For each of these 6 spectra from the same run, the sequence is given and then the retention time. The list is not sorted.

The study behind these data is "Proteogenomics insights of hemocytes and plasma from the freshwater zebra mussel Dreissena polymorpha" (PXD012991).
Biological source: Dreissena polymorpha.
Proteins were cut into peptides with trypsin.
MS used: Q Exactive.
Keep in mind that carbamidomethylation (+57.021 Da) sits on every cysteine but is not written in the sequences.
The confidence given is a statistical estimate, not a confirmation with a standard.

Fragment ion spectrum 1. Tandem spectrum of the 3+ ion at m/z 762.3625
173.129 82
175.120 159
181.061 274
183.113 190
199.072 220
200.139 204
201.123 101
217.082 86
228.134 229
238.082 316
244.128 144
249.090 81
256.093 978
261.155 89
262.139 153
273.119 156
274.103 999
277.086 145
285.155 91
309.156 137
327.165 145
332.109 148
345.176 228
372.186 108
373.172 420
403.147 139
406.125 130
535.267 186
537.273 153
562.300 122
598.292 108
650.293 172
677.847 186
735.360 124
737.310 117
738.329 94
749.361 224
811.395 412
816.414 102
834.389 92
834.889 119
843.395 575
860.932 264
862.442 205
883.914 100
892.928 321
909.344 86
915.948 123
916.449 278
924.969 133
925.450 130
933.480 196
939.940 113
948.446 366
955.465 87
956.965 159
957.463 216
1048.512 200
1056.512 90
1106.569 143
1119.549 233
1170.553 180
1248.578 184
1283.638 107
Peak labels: y(2) = 262.139, y(4) = 537.273, y(7) = 955.465, y(8) = 1056.512, y(9) = 1170.553, y(10) = 1283.638, y(11)^2+ = 677.847, y(12)^2+ = 735.360, y(14)^2+ = 843.395, y(15)^2+ = 892.928, y(16)^2+ = 956.965, b(2) = 217.082, b(3) = 274.103, b(4) = 373.172, y(2)-18 = 244.128, y(14)-64^2+ = 811.395, y(14)-18^2+ = 834.389, y(14)-17^2+ = 834.889, y(15)-64^2+ = 860.932, y(15)-18^2+ = 883.914, y(16)-17^2+ = 948.446, b(2)-18 = 199.072, b(3)-18 = 256.093, a(4) = 345.176, VQ-28 internal = 200.139, VQ internal = 228.134, GVQ internal = 285.155, SED internal = 332.109, SGVQ internal = 372.186, SEDA internal = 403.147, y(16)^2+ 13C = 957.463
Ranking:
  (ac)-SSGVQVSEDAINTFRDM(ox)KDK - 99%
tR = 62.0 min

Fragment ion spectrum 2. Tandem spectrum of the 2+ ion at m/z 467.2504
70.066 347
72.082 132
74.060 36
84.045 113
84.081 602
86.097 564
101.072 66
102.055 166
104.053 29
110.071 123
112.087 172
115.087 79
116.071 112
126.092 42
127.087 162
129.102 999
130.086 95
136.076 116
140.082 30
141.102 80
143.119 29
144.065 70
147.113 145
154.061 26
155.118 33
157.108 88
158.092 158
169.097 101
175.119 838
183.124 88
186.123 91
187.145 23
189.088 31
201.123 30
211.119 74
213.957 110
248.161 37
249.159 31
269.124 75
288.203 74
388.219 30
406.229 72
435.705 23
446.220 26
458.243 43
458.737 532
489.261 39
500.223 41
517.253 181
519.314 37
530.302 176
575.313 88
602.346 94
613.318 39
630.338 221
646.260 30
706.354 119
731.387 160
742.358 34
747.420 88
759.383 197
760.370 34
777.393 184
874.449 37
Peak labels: y(1) = 175.119, y(5) = 575.313, y(6) = 706.354, y(7) = 777.393, b(4) = 446.220, b(5) = 517.253, b(6) = 630.338, b(7) = 759.383, y(1)-18 = 157.108, y(1)-17 = 158.092, y(7)-17 = 760.370, b(2)-17 = 211.119, b(5)-17 = 500.223, b(6)-17 = 613.318, b(7)-17 = 742.358, a(5) = 489.261, a(6) = 602.346, a(7) = 731.387, parent-18^2+ = 458.243, parent-17^2+ = 458.737, imm(E-18) = 84.045, imm(L/I) = 86.097, imm(E) = 102.055, imm(M) = 104.053, imm(R-17) = 112.087
Ranking:
  RAMSALER - 99%
tR = 18.2 min

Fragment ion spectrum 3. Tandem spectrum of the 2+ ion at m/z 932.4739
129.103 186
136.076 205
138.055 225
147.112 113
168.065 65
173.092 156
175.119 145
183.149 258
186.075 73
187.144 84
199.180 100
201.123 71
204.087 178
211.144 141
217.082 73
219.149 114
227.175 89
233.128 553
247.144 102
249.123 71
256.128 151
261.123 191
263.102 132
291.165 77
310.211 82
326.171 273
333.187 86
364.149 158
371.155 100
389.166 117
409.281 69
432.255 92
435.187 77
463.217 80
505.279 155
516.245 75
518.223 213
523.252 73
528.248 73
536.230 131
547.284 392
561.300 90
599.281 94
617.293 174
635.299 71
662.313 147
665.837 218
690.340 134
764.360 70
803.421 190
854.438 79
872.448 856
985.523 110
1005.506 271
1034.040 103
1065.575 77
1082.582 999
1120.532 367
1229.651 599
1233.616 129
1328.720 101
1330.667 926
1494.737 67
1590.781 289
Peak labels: y(1) = 147.112, y(3) = 291.165, y(7) = 547.284, y(8) = 662.313, y(10) = 872.448, y(11) = 985.523, y(12) = 1082.582, y(13) = 1229.651, y(14) = 1328.720, b(2) = 173.092, b(4) = 389.166, b(5) = 536.230, b(6) = 635.299, y(1)-18 = 129.103, y(10)-18 = 854.438, b(3)-18 = 256.128, b(4)-18 = 371.155, b(5)-18 = 518.223, b(6)-18 = 617.293, b(7)-18 = 764.360, PLD internal = 326.171, TDF internal = 364.149, ATDF internal = 435.187, TDFV internal = 463.217
Ranking:
  TATDFVFPLPLDGGAAGSK - 99%
tR = 81.6 min

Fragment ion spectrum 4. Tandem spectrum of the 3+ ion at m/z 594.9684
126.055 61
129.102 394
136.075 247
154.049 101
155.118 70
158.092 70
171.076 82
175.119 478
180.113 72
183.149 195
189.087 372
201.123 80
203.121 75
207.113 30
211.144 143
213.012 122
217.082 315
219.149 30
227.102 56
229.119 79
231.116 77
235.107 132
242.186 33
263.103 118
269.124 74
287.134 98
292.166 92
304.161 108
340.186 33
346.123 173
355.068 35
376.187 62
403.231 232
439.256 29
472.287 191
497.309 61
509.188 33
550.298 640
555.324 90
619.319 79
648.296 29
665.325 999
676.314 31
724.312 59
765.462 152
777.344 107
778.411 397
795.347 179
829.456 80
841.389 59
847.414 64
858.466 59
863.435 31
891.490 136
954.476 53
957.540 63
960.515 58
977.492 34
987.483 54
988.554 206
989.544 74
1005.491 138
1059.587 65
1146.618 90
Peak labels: y(1) = 175.119, y(2) = 304.161, y(3) = 403.231, y(4) = 550.298, y(5) = 665.325, y(6) = 778.411, y(7) = 891.490, y(8) = 988.554, y(9) = 1059.587, y(10) = 1146.618, b(2) = 217.082, b(3) = 346.123, b(4) = 509.188, b(6) = 724.312, b(7) = 795.347, b(9) = 1005.491, y(1)-17 = 158.092, y(2)-17 = 287.134, y(5)-17 = 648.296, b(7)-18 = 777.344, b(9)-18 = 987.483, a(2) = 189.087, a(9) = 977.492, PL-28 internal = 183.149, ID-28 internal = 201.123, PL internal = 211.144, ID internal = 229.119, DF-28 internal = 235.107, DF internal = 263.103, YK internal = 292.166, IDF internal = 376.187, PLID internal = 439.256, imm(Y) = 136.075
Ranking:
  SEEYKSAPLIDFVER - 99%
tR = 65.0 min

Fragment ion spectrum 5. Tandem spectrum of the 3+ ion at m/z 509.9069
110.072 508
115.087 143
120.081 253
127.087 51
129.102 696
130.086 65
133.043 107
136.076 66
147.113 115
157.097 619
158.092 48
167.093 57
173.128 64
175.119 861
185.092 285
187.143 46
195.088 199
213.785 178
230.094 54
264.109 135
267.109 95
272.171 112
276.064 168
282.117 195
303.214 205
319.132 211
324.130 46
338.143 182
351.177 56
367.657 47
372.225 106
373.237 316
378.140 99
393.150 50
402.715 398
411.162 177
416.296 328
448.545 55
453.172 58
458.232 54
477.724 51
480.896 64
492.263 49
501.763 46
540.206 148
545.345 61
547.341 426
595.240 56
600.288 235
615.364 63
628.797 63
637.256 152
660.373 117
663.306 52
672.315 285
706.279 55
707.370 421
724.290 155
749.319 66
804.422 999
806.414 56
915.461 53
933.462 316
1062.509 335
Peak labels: y(1) = 175.119, y(2) = 303.214, y(3) = 416.296, y(4) = 547.341, y(5) = 707.370, y(6) = 804.422, y(6)^2+ = 402.715, y(7) = 933.462, y(8) = 1062.509, y(9)^2+ = 600.288, y(10)^2+ = 628.797, y(11)^2+ = 672.315, y(11)^3+ = 448.545, y(12)^3+ = 480.896, b(2) = 185.092, b(7) = 724.290, y(1)-17 = 158.092, y(7)-18 = 915.461, y(7)-18^2+ = 458.232, y(11)-18^2+ = 663.306, b(7)-18 = 706.279, a(2) = 157.097, GH-28 internal = 167.093, GH internal = 195.088, HE internal = 267.109, GHE internal = 324.130, SGHE internal = 411.162, GHEE internal = 453.172, PSGHEE internal = 637.256, imm(H) = 110.072, imm(C(cam)) = 133.043
Ranking:
  SPSGHEEPCMLKR - 99%
tR = 19.9 min

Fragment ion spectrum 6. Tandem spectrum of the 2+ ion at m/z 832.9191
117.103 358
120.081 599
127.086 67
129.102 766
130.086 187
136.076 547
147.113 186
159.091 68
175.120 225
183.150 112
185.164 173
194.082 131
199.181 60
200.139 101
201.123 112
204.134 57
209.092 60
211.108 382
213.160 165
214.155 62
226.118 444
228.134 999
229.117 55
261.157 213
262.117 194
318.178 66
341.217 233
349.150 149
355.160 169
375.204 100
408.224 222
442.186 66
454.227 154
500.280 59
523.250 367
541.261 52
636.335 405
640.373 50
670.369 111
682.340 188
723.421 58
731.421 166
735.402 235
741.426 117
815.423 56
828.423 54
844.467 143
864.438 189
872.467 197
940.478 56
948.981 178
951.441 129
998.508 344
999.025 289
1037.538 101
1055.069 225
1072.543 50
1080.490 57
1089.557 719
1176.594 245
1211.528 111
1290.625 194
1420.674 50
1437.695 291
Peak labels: y(1) = 147.113, y(2) = 261.157, y(3) = 408.224, y(4) = 523.250, y(5) = 636.335, y(6) = 735.402, y(7) = 864.438, y(9) = 1089.557, y(10) = 1176.594, y(11) = 1290.625, y(12) = 1437.695, b(2) = 228.134, b(3) = 375.204, y(1)-18 = 129.102, y(1)-17 = 130.086, y(9)-17 = 1072.543, y(12)-17 = 1420.674, b(2)-17 = 211.108, a(2) = 200.139, VL-28 internal = 185.164, EV-28 internal = 201.123, VL internal = 213.160, PQ internal = 226.118, EV internal = 229.117, FN internal = 262.117, FNS internal = 349.150, PQE internal = 355.160, PQEV internal = 454.227, PQEVLD internal = 682.340, imm(F) = 120.081
Ranking:
  VQFNSPQEVLDFNK - 99%
tR = 69.9 min